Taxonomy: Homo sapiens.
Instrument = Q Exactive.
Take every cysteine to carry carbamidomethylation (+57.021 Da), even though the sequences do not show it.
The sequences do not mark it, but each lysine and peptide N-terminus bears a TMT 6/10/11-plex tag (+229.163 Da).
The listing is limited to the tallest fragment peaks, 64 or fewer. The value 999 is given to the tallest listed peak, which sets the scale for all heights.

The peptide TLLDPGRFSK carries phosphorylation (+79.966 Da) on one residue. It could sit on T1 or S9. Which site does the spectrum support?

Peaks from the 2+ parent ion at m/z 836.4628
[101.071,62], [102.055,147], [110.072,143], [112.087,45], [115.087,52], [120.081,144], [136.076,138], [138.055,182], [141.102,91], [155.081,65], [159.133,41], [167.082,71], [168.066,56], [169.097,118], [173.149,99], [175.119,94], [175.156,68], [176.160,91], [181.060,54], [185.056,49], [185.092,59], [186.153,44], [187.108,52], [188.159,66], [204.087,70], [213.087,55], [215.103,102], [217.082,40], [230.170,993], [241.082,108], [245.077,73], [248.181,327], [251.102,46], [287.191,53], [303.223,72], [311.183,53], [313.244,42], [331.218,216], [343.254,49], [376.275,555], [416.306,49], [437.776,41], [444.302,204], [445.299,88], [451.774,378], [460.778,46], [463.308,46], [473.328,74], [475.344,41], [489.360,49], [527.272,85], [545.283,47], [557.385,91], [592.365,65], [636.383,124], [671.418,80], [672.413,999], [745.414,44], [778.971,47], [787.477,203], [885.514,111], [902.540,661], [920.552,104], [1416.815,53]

The site is S9: TLLDPGRFS[Phospho]K. S9 fits b1 at 331.218, b2 at 444.302 and b4 at 672.413; the alternative, T1, fails to.

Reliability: secure
Identified fragments:
* 672.413 = b4
* 230.170 = tag ion
* 902.540 = y6-H3PO4
* 376.275 = y1
* 451.774 = y6-H3PO4++
* 331.218 = b1
* 444.302 = b2
* 787.477 = p-H3PO4++
* 120.081 = imm. F
* 557.385 = b3
* 445.299 = y2-H3PO4
* 303.223 = a1
* 155.081 = PG internal
* 592.365 = y3-H3PO4
* 185.092 = DP-CO internal
* 213.087 = DP internal
* 311.183 = PGR internal
* 416.306 = a2
* 112.087 = imm. R-NH3